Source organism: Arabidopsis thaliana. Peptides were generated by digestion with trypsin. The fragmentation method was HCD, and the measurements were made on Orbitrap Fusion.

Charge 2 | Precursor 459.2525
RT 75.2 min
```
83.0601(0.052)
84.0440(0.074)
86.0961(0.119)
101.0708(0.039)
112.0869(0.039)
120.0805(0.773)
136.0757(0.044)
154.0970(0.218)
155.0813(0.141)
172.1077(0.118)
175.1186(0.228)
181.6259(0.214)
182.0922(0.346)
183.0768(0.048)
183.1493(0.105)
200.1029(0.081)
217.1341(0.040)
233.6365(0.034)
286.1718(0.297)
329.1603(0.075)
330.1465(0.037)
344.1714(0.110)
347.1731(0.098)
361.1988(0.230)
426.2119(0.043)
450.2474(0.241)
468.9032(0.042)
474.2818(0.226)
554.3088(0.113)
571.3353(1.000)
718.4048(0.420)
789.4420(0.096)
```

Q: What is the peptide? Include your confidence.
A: QAFPLWR, 99%

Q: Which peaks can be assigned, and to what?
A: y1 (175.12); y2 (361.20); y3 (474.28); y4 (571.34); y4²⁺ (286.17); y5 (718.40); y6 (789.44); b2 (200.10); b3 (347.17); y2-NH3 (344.17); y4-NH3 (554.31); b2-H2O (182.09); b2-NH3 (183.08); b3-H2O (329.16); b3-NH3 (330.15); b4-H2O (426.21); a1 (101.07); a2 (172.11); p-H2O²⁺ (450.25); Q-NH3 immonium (84.04); L/I immonium (86.10); R-NH3 immonium (112.09); F immonium (120.08)

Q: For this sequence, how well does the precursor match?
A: The calculated m/z comes out at 459.2532, for an error of -1.6 ppm.

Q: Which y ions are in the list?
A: y1, y2, y3, y4, y5 and y6.